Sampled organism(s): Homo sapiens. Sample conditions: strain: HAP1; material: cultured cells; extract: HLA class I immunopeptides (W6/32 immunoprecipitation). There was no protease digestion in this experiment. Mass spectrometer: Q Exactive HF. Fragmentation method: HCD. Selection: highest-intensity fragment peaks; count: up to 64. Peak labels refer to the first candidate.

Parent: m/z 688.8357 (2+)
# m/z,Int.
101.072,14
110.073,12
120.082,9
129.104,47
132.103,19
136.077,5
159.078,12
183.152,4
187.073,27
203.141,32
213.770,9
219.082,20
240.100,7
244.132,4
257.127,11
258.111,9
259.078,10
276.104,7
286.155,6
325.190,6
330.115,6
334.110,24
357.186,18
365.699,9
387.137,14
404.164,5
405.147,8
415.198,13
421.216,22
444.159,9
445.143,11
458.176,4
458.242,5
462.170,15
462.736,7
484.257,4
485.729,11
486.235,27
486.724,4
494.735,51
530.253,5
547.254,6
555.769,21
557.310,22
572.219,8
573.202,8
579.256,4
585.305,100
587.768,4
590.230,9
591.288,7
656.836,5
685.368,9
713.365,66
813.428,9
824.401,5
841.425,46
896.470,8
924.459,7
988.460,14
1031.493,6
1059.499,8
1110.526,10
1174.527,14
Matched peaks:
132.103 y1+ +L
203.141 y2+ +A
286.155 b2+ +RE
415.198 b3+ +E
486.235 b4+ +A
585.305 b5+ +V
713.365 b6+ +Q
357.186 b6++
841.425 b7+ +Q
421.216 b7++
988.460 b8+ +M[Oxidation]
494.735 b8++
1059.499 b9+ +A
530.253 b9++
1174.527 b10+ +D
587.768 b10++
824.401 b7-NH3+
924.459 b8-CH4SO+
485.729 b8-H2O++
1110.526 b10-CH4SO+
579.256 b10-NH3++
458.242 a4+
557.310 a5+
685.368 a6+
813.428 a7+
1031.493 a9+
656.836 precursor-CH4SO++
159.078 internal AD-CO
187.073 internal AD
219.082 internal M[Oxidation]A
257.127 internal QQ
258.111 internal ADA
276.104 internal QM[Oxidation]
334.110 internal M[Oxidation]AD
404.164 internal QQM[Oxidation]
405.147 internal M[Oxidation]ADA
462.170 internal QM[Oxidation]AD
101.072 immonium Q
Match: REEAVQQM[Oxidation]ADAL 0.99
Mods: oxidation on M8; Elemental formula: C55H93N17O22S; Bond coverage: 10 of 11; Observed mass: 1375.657 Da; Order not fixed by the main ion series: R1-E2